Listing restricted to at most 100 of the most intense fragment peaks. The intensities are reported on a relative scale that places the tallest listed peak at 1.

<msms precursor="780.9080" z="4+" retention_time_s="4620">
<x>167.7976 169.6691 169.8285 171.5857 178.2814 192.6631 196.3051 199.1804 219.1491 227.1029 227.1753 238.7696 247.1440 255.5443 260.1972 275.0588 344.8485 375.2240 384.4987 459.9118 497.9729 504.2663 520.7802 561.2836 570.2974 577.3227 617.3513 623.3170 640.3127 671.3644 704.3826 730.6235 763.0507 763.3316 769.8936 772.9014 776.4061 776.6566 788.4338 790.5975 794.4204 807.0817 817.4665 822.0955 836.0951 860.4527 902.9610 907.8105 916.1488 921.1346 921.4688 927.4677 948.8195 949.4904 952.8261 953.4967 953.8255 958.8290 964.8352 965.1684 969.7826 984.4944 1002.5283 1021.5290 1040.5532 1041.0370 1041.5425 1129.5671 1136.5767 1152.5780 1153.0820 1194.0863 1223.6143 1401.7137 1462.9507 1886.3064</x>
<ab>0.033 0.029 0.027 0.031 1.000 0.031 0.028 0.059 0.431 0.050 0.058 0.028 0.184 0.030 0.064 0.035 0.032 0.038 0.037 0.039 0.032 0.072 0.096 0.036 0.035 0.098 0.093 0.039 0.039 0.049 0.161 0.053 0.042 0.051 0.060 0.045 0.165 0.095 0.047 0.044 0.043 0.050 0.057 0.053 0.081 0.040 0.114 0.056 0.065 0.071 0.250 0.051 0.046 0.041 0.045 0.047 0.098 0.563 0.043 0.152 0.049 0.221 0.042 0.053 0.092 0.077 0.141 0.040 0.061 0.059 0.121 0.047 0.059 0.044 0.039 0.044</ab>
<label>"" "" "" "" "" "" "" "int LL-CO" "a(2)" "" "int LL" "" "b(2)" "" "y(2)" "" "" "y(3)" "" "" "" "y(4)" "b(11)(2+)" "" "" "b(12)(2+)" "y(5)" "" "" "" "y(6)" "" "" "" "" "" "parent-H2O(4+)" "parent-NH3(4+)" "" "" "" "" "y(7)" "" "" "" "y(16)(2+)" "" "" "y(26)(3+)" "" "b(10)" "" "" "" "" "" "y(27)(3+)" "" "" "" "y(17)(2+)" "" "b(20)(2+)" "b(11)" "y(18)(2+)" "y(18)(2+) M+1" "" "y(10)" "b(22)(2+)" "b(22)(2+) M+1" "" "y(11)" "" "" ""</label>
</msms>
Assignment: FVLSAGHGSALLYSMLHLSGFDLSIEDLK, probability 99%
Intensity explained: 50% | Bonds covered: 15 of 28 | From protein: Transketolase (tkt, P45694) | Organism: Bacillus subtilis | Order taken from the database: F1-V2, S4-A10, S14-L18, F21-D22, L28-K29

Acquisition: Species: Bacillus subtilis subsp. subtilis str. 168. In-cell crosslinking mass spectrometry with the cleavable crosslinker DSSO was used to map protein-protein interactions in Bacillus subtilis. For this dataset the soluble proteome of crosslinked cells was separated by protein size exclusion chromatography into pools, each digested, with crosslinked peptides enriched and fractionated by cation exchange and peptide size exclusion chromatography before LC-MS; results were used to validate AlphaFold-Multimer models. Sample details: strain: 168; material: cells, soluble proteome; treatment: in-cell crosslinking with DSSO; extract: crosslinked peptides enriched by cation exchange and size exclusion chromatography. Digested with trypsin. The experiment used Orbitrap Fusion Lumos as its mass spectrometer.